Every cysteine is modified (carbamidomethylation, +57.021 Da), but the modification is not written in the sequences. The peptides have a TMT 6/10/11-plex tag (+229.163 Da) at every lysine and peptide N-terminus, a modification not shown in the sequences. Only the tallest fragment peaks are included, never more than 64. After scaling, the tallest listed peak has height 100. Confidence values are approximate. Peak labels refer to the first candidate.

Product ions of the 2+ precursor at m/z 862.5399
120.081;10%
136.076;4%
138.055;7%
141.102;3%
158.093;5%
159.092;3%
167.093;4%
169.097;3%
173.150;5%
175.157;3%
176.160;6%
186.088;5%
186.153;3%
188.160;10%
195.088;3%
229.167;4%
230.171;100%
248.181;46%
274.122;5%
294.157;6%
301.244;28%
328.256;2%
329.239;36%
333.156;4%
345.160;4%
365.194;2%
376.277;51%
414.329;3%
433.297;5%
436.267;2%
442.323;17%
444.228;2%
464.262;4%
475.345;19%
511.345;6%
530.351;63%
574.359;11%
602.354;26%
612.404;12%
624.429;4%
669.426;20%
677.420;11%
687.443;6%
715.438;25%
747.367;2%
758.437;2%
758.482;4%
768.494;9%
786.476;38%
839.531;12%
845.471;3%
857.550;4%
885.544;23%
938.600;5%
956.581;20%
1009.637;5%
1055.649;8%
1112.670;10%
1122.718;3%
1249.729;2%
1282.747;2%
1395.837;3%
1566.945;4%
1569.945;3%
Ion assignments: 376.277 y_1, 475.345 y_2, 612.404 y_3, 669.426 y_4, 768.494 y_5, 839.531 y_6, 938.600 y_7, 1009.637 y_8, 1122.718 y_9, 1282.747 y_10, 1395.837 y_11, 329.239 b_1, 442.323 b_2, 602.354 b_3, 715.438 b_4, 786.476 b_5, 885.544 b_6, 956.581 b_7, 1055.649 b_8, 1112.670 b_9, 1249.729 b_10, 301.244 a_1, 414.329 a_2, 574.359 a_3, 687.443 a_4, 758.482 a_5, 857.550 a_6, 167.093 internal GH-CO, 195.088 internal GH, 274.122 internal LC, 294.157 internal VGH, 345.160 internal CLA, 365.194 internal AVGH, 444.228 internal CLAV, 230.171 cleaved tag
First choice: VLCLAVAVGHVK [0.99]
Modified residues: only the fixed ones | Error: +4.0 ppm | Cleavages seen: 11 of 11 | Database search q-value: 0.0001 | Residues the ladder does not order: none

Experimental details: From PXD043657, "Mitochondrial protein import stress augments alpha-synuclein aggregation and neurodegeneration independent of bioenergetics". The biological source of the sample is Mus musculus. Sample conditions: material: spinal cord, Triton X-100 insoluble fraction; extract: 0.5% Triton X-100 insoluble fraction. Peptides were produced with trypsin as the protease. Measurements were performed with Orbitrap Fusion Lumos as the instrument.